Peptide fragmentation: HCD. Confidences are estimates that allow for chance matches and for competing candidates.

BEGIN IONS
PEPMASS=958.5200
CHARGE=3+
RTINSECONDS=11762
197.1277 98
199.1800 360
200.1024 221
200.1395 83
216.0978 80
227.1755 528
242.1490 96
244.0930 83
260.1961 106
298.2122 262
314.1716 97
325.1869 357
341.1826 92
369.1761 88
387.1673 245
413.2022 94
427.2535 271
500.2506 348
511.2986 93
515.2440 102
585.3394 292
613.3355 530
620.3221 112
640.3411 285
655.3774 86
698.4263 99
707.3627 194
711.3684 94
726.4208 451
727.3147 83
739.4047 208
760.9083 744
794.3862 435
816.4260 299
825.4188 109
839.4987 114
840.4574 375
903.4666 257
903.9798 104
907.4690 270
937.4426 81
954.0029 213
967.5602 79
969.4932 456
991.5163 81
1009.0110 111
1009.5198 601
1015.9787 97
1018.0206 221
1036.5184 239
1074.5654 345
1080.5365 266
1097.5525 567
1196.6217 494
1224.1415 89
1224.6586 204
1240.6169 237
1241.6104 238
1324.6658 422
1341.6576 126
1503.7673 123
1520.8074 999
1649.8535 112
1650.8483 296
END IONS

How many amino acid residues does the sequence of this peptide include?
25 residues long.

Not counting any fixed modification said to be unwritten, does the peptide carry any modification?
The answer is no.

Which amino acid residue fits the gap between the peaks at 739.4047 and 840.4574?
Gap 101.0527: threonine (T), residue mass 101.0477.

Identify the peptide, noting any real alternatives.
1) LLAEWLIQTGVEPVQVQETVENHLK | 0.99

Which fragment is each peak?
internal PV at 197.1277, a2+ at 199.1800, internal EN-CO at 216.0978, b2+ at 227.1755, internal IQ at 242.1490, internal EN at 244.0930, y2+ at 260.1961, b3+ at 298.2122, internal LAE at 314.1716, internal PVQ at 325.1869, internal AEW at 387.1673, b4+ at 427.2535, internal LAEW at 500.2506, y4+ at 511.2986, a5+ at 585.3394, b5+ at 613.3355, y5+ at 640.3411, a6+ at 698.4263, b6+ at 726.4208, y6+ at 739.4047, y13++ at 760.9083, y14-H2O++ at 816.4260, y14++ at 825.4188, b7+ at 839.4987, y7+ at 840.4574, y16++ at 903.4666, y17++ at 954.0029, b8+ at 967.5602, y8+ at 969.4932, y18-H2O++ at 1009.0110, y18-NH3++ at 1009.5198, y18++ at 1018.0206, y19++ at 1074.5654, y9-NH3+ at 1080.5365, y9+ at 1097.5525, y10+ at 1196.6217, y21++ at 1224.1415, y11+ at 1324.6658, y13-NH3+ at 1503.7673, y13+ at 1520.8074, y14+ at 1649.8535

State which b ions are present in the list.
b2, b3, b4, b5, b6, b7 and b8.

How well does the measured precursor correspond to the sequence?
Theory gives m/z 958.5184; the error is then +1.6 ppm.

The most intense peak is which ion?
m/z 1520.8074 is assigned as y13+, that is, the last 13 residues (PVQVQETVENHLK), charge 1+.

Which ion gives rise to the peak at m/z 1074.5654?
m/z 1074.5654 is assigned as y19++, that is, the last 19 residues (IQTGVEPVQVQETVENHLK), charge 2+.